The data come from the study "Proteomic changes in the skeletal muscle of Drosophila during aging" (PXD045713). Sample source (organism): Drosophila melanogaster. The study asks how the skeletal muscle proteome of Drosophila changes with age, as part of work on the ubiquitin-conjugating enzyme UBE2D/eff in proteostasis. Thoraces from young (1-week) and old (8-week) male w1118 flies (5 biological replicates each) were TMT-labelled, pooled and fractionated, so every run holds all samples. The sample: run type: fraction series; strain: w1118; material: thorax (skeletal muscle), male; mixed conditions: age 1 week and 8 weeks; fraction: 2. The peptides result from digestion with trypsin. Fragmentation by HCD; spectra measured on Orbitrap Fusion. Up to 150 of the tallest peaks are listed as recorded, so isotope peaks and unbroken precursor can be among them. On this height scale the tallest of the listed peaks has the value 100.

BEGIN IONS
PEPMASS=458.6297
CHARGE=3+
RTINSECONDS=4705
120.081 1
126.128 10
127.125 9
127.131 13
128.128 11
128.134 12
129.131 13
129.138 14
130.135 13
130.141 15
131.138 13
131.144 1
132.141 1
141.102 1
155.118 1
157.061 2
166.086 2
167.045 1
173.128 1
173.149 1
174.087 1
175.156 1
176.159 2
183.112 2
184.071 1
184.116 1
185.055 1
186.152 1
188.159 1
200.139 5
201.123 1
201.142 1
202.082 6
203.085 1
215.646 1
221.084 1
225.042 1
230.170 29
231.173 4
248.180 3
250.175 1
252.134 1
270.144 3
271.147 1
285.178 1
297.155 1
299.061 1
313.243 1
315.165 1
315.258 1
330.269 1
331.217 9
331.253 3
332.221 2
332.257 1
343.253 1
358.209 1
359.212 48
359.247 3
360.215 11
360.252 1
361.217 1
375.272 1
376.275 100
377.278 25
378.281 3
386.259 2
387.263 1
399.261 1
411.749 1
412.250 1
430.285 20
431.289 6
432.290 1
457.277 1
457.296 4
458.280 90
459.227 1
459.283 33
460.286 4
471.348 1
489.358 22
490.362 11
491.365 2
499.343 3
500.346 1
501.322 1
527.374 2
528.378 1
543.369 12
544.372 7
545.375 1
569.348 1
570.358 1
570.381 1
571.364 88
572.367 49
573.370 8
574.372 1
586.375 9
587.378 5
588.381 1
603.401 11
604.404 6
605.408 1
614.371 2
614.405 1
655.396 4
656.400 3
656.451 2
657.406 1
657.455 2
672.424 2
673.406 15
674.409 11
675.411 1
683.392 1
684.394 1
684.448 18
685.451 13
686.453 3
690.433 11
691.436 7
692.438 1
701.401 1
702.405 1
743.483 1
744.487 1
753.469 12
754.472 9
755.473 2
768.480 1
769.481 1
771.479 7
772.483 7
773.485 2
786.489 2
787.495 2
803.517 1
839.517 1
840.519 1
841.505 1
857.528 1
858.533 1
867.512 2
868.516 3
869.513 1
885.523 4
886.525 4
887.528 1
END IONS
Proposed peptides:
#1 [+229.1629]-EVLLSNIK[+229.1629]: 0.99
Modifications: a TMT 6/10/11-plex tag on the N-terminus and a TMT 6/10/11-plex tag on K8 | Chemical formula: C57[13C]8H114N12[15N]2O17 | Calculated mass: 1372.8695 Da | Precursor mass error: -1.7 ppm | Explained intensity: 79% | Bond coverage: 6 of 7 | Species: Drosophila melanogaster | Measured neutral mass: 1372.867 Da
Peaks accounted for:
- 376.275: y1
- 571.364: b3
- 572.367: b3 iso1
- 359.212: b1
- 230.170: cleaved tag
- 377.278: y1 iso1
- 489.358: y2
- 430.285: a2
- 684.448: b4
- 130.141: tag reporter
- 673.406: y4-NH3
- 129.138: tag reporter
- 685.451: b4 iso1
- 129.131: tag reporter
- 131.138: tag reporter
- 127.131: tag reporter
- 130.135: tag reporter
- 543.369: a3
- 128.134: tag reporter
- 753.469: b5-H2O
- 490.362: y2 iso1
- 603.401: y3
- 128.128: tag reporter
- 690.433: y4
- 674.409: y4-NH3 iso1
- 360.215: b1 iso1
- 126.128: tag reporter
- 331.217: a1
- 127.125: tag reporter
- 586.375: y3-NH3
- 754.472: b5-H2O iso1
- 573.370: b3 iso2
- 771.479: b5
- 691.436: y4 iso1
- 772.483: b5 iso1
- 544.372: a3 iso1
- 202.082: internal SN
- 604.404: y3 iso1
- 431.289: a2 iso1
- 587.378: y3-NH3 iso1
- 886.525: b6 iso1
- 885.523: b6
- 231.173: cleaved tag iso1
- 378.281: y1 iso2
- 359.247: y1-NH3
- 686.453: b4 iso2
- 868.516: b6-H2O iso1
- 867.512: b6-H2O
- 183.112: internal LS-H2O
- 656.451: a4
- 786.489: y5-NH3
- 787.495: y5-NH3 iso1
- 755.473: b5-H2O iso2
- 657.455: a4 iso1
- 773.485: b5 iso2
- 491.365: y2 iso2
- 332.221: a1 iso1
- 672.424: y4-H2O
- 675.411: y4-NH3 iso2
- 605.408: y3 iso2
- 743.483: a5
- 471.348: y2-H2O
- 857.528: a6
- 692.438: y4 iso2
- 201.123: internal LS
- 361.217: b1 iso2
- 887.528: b6 iso2
- 184.071: internal SN-H2O
- 744.487: a5 iso1
- 432.290: a2 iso2
- 360.252: y1-NH3 iso1
- 545.375: a3 iso2
- 132.141: tag reporter iso1
- 869.513: b6-H2O iso2
- 173.128: internal LS-CO
- 588.381: y3-NH3 iso2
- 174.087: internal SN-CO
- 131.144: tag reporter
- 203.085: internal SN iso1
- 315.165: internal LSN
- 803.517: y5
- 574.372: b3 iso3
- 297.155: internal LSN-H2O
- 184.116: internal LS-H2O iso1